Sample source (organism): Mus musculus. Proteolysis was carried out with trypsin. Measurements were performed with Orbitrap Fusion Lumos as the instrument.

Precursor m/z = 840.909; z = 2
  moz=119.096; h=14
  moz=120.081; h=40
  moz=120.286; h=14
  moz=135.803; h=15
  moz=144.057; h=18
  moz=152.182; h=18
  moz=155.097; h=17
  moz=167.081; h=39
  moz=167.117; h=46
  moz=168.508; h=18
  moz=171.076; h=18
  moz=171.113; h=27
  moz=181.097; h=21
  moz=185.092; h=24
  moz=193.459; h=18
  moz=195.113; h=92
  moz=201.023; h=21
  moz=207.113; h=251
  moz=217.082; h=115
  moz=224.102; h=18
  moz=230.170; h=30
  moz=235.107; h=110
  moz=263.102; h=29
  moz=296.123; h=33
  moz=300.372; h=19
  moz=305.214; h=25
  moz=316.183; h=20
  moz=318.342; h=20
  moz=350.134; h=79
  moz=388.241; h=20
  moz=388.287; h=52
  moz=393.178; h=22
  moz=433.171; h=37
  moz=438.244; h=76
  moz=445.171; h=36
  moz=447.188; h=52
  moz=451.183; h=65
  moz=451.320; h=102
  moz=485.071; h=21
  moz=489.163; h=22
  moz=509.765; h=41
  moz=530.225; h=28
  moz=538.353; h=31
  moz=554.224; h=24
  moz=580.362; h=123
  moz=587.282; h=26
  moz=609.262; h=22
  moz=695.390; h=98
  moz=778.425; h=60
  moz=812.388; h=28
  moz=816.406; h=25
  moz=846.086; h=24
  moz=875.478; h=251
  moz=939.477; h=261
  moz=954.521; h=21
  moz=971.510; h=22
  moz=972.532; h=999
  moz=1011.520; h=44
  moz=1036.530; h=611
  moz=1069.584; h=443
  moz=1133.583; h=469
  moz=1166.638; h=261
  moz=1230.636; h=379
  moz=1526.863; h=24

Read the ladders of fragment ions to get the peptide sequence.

The neutral mass of the precursor (m/z 840.909, 2+) is 1679.803 Da.

y ladder, starting at 19.018 for water plus a proton, read from the C-terminus:
y1 451.320: +432.302 = K(+304.21)
y2 580.362: +129.042 = E
y3 695.390: +115.028 = D
y5 939.477: +244.087 = a gap (could be D + E, or M(+15.99) + P, in either order)
y6 1036.530: +97.053 = P
y7 1133.583: +97.053 = P
y8 1230.636: +97.053 = P
How far from the last y ion to MH+? 450.17 = unidentified residues

b series | from N-terminus | start H+ (1.007):
b2 235.107: +234.100 = a gap (could be A + Y, or F + S, or H + P, in either order)
b3 350.134: +115.027 = D
b4 451.183: +101.049 = T

Reading, N- to C-terminus: [gap 234.100]DTPPP[gap 244.087]DEK(tmtpro) (unresolved stretches are given as masses).

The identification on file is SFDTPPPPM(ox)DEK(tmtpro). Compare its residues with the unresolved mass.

234.100 = SF (calculated 234.100)
244.087 = PM(ox) (calculated 244.088)
Peptide mass: 1679.804 Da (calculated).

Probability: 0.85
Competing matches: SFDTPPPP(ox)MDEK(tmtpro) (confidence 0.15)
Fragment matches for the first candidate: 451.320 -> y1+ | 580.362 -> y2+ | 695.390 -> y3+ | 939.477 -> y5+ | 1036.530 -> y6+ | 1133.583 -> y7+ | 1230.636 -> y8+ | 235.107 -> b2+ | 350.134 -> b3+ | 451.183 -> b4+ | 778.425 -> y4-CH4SO+ | 875.478 -> y5-CH4SO+ | 972.532 -> y6-CH4SO+ | 509.765 -> y6-H2O++ | 1069.584 -> y7-CH4SO+ | 1166.638 -> y8-CH4SO+ | 433.171 -> b4-H2O+ | 530.225 -> b5-H2O+ | 207.113 -> a2+ | 167.117 -> internal PP-CO | 195.113 -> internal PP | 217.082 -> internal DT | 263.102 -> internal FD | 489.163 -> internal PM(ox)DE | 554.224 -> internal PPPM(ox)D | 120.081 -> imm. F | 305.214 -> tag ion